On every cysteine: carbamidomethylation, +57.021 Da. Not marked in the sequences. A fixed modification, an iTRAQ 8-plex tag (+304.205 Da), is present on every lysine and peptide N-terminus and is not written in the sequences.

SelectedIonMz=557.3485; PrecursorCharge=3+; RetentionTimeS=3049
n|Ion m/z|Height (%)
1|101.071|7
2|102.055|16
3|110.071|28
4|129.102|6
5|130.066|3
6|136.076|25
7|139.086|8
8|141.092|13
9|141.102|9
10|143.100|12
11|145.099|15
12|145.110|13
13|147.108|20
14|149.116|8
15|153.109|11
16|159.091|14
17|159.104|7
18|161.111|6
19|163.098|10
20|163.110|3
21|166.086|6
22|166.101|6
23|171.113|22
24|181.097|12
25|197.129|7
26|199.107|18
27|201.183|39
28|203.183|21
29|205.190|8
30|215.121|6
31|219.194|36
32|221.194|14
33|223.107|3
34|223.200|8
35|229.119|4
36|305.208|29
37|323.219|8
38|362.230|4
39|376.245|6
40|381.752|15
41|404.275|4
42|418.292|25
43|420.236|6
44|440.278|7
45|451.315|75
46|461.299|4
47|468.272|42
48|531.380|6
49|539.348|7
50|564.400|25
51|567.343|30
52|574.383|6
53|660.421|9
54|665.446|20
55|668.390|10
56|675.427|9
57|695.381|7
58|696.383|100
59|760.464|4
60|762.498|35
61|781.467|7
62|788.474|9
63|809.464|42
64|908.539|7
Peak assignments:
ion	m/z
y1	451.315
y2	564.400
y3	665.446
y4	762.498
y4^2	381.752
b1	468.272
b2	567.343
b3	696.383
b4	809.464
b5	908.539
a1	440.278
a2	539.348
a3	668.390
a4	781.467
internal PT-CO	171.113
internal PT-H2O	181.097
internal VP	197.129
internal PT	199.107
internal VE	229.119
imm E	102.055
imm Y	136.076
cleaved tag	305.208
Hits:
#1 YVELVPTIK, 0.99
Modified residues: only the fixed ones; Formula: C65[13C]14H132N16[15N]2O20; Calculated monoisotopic mass: 1669.0276 Da; Error: -2.3 ppm; Cleavages seen: 8 of 8; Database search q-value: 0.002; Protein match: FAD-binding FR-type domain-containing protein (PCOR1329_LOCUS68538, A0ABN9WLQ7); Position in protein: 259-267; Measured neutral mass: 1669.024 Da; Order not fixed by the main ion series: none

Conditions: Sample origin: Prorocentrum donghaiense. The study asks how temperature changes the proteome of the marine dinoflagellate Prorocentrum donghaiense. Cultures were acclimated semi-continuously at 19, 22, 25 and 28 °C, and two biological replicates per temperature were combined in one iTRAQ 8-plex set that was fractionated before LC-MS/MS. The enzyme used for digestion was trypsin. Peptides were fragmented with HCD and the spectra were recorded on Q Exactive.